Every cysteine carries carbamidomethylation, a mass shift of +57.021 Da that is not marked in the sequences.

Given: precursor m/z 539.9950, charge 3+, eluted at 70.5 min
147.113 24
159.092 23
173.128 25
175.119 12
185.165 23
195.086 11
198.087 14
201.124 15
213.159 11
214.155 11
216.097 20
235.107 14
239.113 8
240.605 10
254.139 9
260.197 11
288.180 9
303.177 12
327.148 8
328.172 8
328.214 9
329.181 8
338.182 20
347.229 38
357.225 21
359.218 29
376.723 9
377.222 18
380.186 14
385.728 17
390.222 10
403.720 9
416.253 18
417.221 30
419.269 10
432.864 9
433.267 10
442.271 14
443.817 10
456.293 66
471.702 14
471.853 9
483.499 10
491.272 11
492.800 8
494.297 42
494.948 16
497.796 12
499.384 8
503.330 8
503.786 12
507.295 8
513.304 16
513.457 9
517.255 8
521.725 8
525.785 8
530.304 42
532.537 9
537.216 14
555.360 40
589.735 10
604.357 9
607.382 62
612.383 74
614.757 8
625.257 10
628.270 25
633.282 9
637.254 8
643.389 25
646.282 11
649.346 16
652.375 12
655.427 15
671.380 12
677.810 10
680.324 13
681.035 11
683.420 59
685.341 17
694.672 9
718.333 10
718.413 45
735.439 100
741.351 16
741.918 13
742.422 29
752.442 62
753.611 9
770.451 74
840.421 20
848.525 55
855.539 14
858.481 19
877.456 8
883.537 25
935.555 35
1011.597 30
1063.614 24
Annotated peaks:
147.113,y1
260.197,y2
347.229,y3
494.297,y4
607.382,y5
735.439,y6
848.525,y7
935.555,y8
1063.614,y10
357.225,b3
456.293,b4
555.360,b5
612.383,b6
683.420,b7
770.451,b8
385.728,b8^2+
883.537,b9
442.271,b9^2+
1011.597,b10
718.413,y6-17
359.218,y6-18^2+
416.253,y7-17^2+
752.442,b8-18
376.723,b8-18^2+
433.267,b9-18^2+
671.380,b13-17^2+
655.427,a7
855.539,a9
173.128,internal LS-28
198.087,internal GAS-18
201.124,internal LS
216.097,internal GAS
235.107,internal FS
329.181,internal SLQ
Proposed peptides: {"RLSVVGASLQLFSLK": "99%"}
PTMs: none
Elemental formula: C74H128N20O20
Mass error: +1.1 ppm
Matched intensity: 57%
Protein match: Uncharacterized protein (TGME49_265520, S8EW85)
Taxon: Toxoplasma gondii
Residues the ladder does not order: R1-S3

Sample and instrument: Source species: Toxoplasma gondii ME49. Recorded for this sample: extract: streptavidin enrichment of biotinylated proteins, in-gel tryptic digest. Enzyme: trypsin.